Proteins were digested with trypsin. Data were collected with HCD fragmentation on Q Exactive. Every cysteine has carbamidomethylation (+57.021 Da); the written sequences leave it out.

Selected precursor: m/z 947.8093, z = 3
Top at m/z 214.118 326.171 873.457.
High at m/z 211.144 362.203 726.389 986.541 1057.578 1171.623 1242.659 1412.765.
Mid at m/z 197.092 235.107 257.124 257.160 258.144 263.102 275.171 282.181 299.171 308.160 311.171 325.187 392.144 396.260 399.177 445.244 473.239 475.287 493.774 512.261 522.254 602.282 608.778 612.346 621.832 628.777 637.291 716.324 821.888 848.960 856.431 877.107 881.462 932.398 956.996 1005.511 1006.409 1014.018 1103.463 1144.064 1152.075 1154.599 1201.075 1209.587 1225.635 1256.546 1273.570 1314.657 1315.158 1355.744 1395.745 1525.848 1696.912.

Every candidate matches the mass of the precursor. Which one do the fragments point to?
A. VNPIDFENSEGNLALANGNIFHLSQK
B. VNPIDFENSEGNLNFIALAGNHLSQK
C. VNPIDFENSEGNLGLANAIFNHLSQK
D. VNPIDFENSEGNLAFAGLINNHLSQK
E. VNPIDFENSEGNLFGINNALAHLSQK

C = VNPIDFENSEGNLGLANAIFNHLSQK. Looking at matched b and y ions, we get 17 for A, 16 for B, 24 for C, 16 for D and 15 for E.

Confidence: confident
Interpreted peaks:
275.171 y(2)
362.203 y(3)
475.287 y(4)
612.346 y(5)
726.389 y(6)
873.457 y(7)
986.541 y(8)
493.774 y(8)++
1057.578 y(9)
1171.623 y(10)
1242.659 y(11)
621.832 y(11)++
1355.744 y(12)
1412.765 y(13)
1525.848 y(14)
1696.912 y(16)
848.960 y(16)++
956.996 y(18)++
1014.018 y(19)++
1152.075 y(21)++
1209.587 y(22)++
1314.657 y(24)++
214.118 b(2)
311.171 b(3)
257.160 y(2)-H2O
258.144 y(2)-NH3
856.431 y(7)-NH3
1154.599 y(10)-NH3
1225.635 y(11)-NH3
1395.745 y(13)-NH3
1005.511 y(19)-NH3++
1201.075 y(22)-NH3++
197.092 b(2)-NH3
522.254 b(5)-NH3
211.144 int(PI)
235.107 int(DF-CO)
257.124 int(ANA)
263.102 int(DF)
299.171 int(LAN)
325.187 int(NPI)
326.171 int(PID)
392.144 int(DFE)
399.177 int(FNH)
473.239 int(PIDF)
512.261 int(IFNH)
602.282 int(PIDFE)
716.324 int(PIDFEN)
1315.158 y(24)++ isotope